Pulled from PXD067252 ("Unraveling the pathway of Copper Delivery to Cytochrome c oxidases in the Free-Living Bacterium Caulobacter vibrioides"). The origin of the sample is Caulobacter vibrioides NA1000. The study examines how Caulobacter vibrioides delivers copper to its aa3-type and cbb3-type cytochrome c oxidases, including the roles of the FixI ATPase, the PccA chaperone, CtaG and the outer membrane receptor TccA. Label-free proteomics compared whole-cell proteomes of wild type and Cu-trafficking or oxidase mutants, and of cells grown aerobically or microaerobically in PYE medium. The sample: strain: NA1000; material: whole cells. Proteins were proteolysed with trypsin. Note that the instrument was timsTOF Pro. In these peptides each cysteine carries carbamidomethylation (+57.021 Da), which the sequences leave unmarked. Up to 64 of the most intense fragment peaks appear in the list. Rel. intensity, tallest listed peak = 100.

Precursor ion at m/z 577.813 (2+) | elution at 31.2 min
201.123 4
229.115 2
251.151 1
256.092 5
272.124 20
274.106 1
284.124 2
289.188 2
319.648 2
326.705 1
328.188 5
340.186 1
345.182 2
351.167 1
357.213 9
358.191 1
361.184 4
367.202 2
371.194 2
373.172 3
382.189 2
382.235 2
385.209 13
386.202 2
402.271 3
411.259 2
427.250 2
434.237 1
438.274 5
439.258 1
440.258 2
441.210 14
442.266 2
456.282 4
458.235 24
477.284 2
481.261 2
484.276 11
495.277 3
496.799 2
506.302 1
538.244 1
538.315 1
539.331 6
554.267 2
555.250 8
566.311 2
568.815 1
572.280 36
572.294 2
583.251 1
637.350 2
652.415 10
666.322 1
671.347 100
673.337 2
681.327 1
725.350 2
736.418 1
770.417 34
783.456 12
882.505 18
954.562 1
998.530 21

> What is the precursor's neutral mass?
Using (m/z − 1.00728) × 2, the mass is 1153.611 Da.

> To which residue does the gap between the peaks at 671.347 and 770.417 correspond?
The separation is 99.070, consistent with valine (V) at residue mass 99.068.

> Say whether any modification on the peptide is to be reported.
None to report.

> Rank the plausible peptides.
GVDLVVNPGER (prob. 99%)

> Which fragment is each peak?
272.124 → b3
284.124 → internal-PGE
328.188 → internal-VDL
357.213 → a4
361.184 → y3
367.202 → b4-H2O
385.209 → b4
441.210 → y4-NH3
456.282 → a5
458.235 → y4
484.276 → b5
554.267 → y5-H2O
555.250 → y5-NH3
572.280 → y5
671.347 → y6
770.417 → y7
998.530 → y9
Further peaks fit a co-eluting peptide: DSAVMLHLAAK, 2+, precursor 578.31. Ions: b3 274.106, y3 289.188, b4 373.172, y4 402.271, y5 539.331, y6 652.415, y7 783.456